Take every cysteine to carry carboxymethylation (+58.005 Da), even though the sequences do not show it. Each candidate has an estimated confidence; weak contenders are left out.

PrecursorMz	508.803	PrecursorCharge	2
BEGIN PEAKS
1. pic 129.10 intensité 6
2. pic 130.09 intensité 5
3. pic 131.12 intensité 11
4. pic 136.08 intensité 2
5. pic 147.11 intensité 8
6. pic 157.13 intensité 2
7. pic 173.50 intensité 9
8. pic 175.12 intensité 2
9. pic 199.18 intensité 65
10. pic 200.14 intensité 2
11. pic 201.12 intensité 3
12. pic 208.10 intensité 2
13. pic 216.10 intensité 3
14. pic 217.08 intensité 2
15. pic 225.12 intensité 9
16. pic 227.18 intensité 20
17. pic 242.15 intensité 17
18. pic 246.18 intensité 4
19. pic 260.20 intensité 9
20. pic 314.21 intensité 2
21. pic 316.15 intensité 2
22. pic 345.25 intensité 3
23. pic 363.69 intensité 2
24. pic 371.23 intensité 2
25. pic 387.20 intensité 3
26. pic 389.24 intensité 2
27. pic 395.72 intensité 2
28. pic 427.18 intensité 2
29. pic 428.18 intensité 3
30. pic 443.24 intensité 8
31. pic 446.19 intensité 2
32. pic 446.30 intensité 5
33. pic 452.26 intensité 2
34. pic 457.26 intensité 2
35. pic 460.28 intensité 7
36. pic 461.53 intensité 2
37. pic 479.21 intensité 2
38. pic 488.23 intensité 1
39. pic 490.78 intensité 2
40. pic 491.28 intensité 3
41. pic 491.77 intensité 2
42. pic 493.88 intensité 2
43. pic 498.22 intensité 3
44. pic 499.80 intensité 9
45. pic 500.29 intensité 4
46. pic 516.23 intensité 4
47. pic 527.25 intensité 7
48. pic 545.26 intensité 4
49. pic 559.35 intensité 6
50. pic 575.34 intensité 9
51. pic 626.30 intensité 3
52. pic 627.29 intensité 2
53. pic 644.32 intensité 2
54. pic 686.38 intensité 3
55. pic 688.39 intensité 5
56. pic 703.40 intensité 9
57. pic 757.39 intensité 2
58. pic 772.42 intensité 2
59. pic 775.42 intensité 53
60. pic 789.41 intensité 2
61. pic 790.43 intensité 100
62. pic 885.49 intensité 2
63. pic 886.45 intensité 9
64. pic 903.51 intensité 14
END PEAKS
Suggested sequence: LLSQETVVK
Confidence in the match: confident
Runners-up: none
Mods: none; Chemical formula: C45H81N11O15; Theoretical neutral mass: 1015.5914 Da; Intensity explained: 54%; Neutral mass: 1015.591 Da
Peaks accounted for: 147.11 y1, 246.18 y2, 345.25 y3, 446.30 y4, 575.34 y5, 703.40 y6, 790.43 y7, 395.72 y7 2+, 452.26 y8 2+, 227.18 b2, 314.21 b3, 129.10 y1-H2O, 130.09 y1-NH3, 686.38 y6-NH3, 772.42 y7-H2O, 387.20 y7-NH3 2+, 199.18 a2, 499.80 precursor-H2O 2+, 500.29 precursor-NH3 2+, 201.12 int(LS), 216.10 int(SQ), 446.19 int(SQET)

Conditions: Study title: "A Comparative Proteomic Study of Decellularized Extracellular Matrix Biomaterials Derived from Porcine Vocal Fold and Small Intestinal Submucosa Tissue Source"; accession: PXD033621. The biological material was derived from Sus scrofa. Sample conditions: material: vocal fold; treatment: decellularized. Digestion enzyme: trypsin. Acquisition was done on Orbitrap Fusion.